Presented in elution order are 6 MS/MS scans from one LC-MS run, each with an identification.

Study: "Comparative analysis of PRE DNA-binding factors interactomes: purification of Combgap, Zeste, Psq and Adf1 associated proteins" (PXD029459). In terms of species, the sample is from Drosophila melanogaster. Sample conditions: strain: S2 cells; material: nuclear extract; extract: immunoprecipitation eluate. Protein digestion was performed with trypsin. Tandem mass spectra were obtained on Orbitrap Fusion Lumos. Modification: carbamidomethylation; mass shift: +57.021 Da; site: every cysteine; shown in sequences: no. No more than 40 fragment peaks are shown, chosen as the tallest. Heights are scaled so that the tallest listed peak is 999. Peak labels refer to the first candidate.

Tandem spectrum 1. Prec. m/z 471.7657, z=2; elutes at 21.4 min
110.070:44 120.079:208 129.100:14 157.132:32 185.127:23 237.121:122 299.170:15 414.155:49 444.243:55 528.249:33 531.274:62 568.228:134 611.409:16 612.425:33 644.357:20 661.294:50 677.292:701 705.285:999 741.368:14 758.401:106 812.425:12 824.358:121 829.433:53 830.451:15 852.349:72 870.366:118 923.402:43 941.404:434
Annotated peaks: 444.243 -> y4 | 531.274 -> y5 | 644.357 -> y6 | 758.401 -> y7 | 829.433 -> y8 | 185.127 -> b2 | 299.170 -> b3 | 129.100 -> y1-H2O | 741.368 -> y7-NH3 | 157.132 -> a2
Putative peptide: LANLSPAEK
Certainty: fairly high
Molecular formula: C41H71N11O14 | Cleavages seen: 5 of 8 | Source protein: Eukaryotic translation initiation factor 3 subunit J (eIF3j, Q7K550) | Species: Drosophila melanogaster | Neutral mass: 941.517 Da

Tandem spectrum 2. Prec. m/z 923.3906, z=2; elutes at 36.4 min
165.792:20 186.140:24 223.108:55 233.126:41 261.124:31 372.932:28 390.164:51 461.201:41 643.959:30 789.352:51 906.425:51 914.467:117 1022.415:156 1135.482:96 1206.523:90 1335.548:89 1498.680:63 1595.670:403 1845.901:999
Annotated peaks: 1022.415 -> y8 | 1135.482 -> y9 | 1206.523 -> y10 | 1335.548 -> y11 | 1595.670 -> y13 | 789.352 -> y13-H2O^2+ | 223.108 -> a2 | 390.164 -> int PYE | 461.201 -> int PYEA
Putative peptide: SYPYEAIDDSCHFNK
Certainty: fairly high
Molecular formula: C81H112N20O28S | Cleavages seen: 5 of 14 | Neutral mass: 1844.767 Da

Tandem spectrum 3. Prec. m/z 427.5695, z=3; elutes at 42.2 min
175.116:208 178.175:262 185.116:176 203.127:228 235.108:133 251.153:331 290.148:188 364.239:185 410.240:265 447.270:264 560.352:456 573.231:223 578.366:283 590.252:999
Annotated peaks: 175.116 -> y1 | 290.148 -> y2 | 590.252 -> y5 | 251.153 -> b2 | 364.239 -> b3 | 578.366 -> b5 | 573.231 -> y5-NH3 | 447.270 -> b4-H2O | 560.352 -> b5-H2O
Putative peptide: LHITLLGNEDR
Certainty: high
Molecular formula: C55H93N17O18 | Cleavages seen: 6 of 10 | Source protein: LD24308p (orion, Q9W3M4) | Species: Drosophila melanogaster | Neutral mass: 1279.687 Da

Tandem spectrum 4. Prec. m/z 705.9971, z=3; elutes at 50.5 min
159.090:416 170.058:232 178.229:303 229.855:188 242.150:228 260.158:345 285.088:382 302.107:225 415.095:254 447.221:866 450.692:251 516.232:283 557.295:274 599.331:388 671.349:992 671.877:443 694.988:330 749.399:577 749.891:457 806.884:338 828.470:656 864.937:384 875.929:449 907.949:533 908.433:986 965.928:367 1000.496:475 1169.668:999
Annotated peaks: 1000.496 -> y9 | 557.295 -> y10^2+ | 671.349 -> y12^2+ | 749.399 -> y14^2+ | 907.949 -> y17^2+ | 159.090 -> immonium W
Putative peptide: WDSDDGVVELGNHM(ox)LSGLR
Certainty: fairly high
Molecular formula: C89H138N26O32S | Cleavages seen: 5 of 18 | Neutral mass: 2114.969 Da

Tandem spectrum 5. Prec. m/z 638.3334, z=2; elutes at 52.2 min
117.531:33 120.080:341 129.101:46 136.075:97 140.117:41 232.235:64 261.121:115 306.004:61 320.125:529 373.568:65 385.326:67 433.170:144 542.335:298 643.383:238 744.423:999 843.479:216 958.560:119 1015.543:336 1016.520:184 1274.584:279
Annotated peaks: 542.335 -> y5 | 643.383 -> y6 | 744.423 -> y7 | 843.479 -> y8 | 1015.543 -> y10 | 261.121 -> b2 | 433.170 -> b4 | 129.101 -> y1-H2O | 320.125 -> int FGD | 120.080 -> immonium F
Putative peptide: (ac)-AFGDVTTPQGLK
Certainty: fairly high
Molecular formula: C57H90N14O19 | Cleavages seen: 5 of 11 | Source protein: Probable elongation factor 1-beta (eEF1beta, O96827) | Species: Drosophila melanogaster | Neutral mass: 1274.652 Da

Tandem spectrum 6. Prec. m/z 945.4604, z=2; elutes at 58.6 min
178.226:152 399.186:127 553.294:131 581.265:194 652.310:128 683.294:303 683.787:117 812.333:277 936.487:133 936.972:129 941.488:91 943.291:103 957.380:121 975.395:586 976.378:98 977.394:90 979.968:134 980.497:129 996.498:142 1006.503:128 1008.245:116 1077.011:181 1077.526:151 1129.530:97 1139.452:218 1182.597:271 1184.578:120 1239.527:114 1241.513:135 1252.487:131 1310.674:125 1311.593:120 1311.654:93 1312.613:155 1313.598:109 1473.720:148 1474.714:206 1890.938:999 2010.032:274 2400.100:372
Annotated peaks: 553.294 -> y5 | 996.498 -> y9 | 1182.597 -> y11 | 1473.720 -> y13 | 399.186 -> b4-H2O | 1474.714 -> y13 isotope
Putative peptide: ESTVYQSVEQSVGTFTK
Certainty: fairly high
Molecular formula: C82H128N20O31 | Cleavages seen: 4 of 16 | Neutral mass: 1888.906 Da